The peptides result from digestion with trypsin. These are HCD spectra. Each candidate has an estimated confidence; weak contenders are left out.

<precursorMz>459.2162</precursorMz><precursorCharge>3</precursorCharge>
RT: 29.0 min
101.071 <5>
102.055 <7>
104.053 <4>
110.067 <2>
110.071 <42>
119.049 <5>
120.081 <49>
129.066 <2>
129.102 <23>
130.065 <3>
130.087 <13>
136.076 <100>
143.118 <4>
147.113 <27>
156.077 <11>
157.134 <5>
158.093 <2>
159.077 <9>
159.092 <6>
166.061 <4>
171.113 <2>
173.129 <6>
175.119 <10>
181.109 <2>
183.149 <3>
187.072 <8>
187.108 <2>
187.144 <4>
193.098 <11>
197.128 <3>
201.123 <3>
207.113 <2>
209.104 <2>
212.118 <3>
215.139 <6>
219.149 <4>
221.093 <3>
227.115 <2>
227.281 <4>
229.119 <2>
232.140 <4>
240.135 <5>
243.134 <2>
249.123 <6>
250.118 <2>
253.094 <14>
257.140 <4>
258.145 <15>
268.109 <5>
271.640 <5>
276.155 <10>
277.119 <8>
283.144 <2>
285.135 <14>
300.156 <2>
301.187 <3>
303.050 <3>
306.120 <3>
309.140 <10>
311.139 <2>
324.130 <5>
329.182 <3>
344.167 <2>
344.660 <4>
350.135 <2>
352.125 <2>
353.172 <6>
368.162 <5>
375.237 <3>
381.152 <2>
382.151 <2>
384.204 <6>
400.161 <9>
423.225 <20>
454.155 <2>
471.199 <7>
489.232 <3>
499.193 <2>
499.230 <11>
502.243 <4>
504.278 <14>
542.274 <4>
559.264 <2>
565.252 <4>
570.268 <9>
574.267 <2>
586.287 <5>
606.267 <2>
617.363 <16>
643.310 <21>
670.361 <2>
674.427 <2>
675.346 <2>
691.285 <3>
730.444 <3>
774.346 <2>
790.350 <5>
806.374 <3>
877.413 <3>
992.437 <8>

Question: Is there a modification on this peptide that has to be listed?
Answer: No reportable modification.

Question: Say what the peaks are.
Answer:
mz,ion
147.11,y1
276.16,y2
423.23,y3
212.12,y3^2+
586.29,y4
643.31,y5
806.37,y6
877.41,y7
992.44,y8
565.25,y9^2+
384.20,b3
499.23,b4
250.12,b4^2+
570.27,b5
790.35,b7
129.10,y1-18
130.09,y1-17
258.15,y2-18
285.14,y4-17^2+
606.27,b10-18^2+
219.15,a2
542.27,a5
159.08,int. DA-28
187.07,int. DA
193.10,int. YG-28
221.09,int. YG
249.12,int. FE-28
253.09,int. HD
277.12,int. FE
283.14,int. YF-28
311.14,int. YF
324.13,int. HDA
350.14,int. DAY
368.16,int. GYF
400.16,int. FHD
471.20,int. FHDA
102.06,imm E
110.07,imm H
120.08,imm F
136.08,imm Y

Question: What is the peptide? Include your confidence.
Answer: VFHDAYGYFEK, 99%

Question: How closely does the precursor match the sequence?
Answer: Calc. m/z 459.2154, error +1.7 ppm.

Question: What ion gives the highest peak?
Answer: You are looking at imm Y at m/z 136.076, which corresponds to the immonium ion of tyrosine.

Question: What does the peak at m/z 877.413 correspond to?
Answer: m/z 877.413 = y7; the last 7 residues (AYGYFEK), charge 1+.

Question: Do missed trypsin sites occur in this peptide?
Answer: Zero missed sites.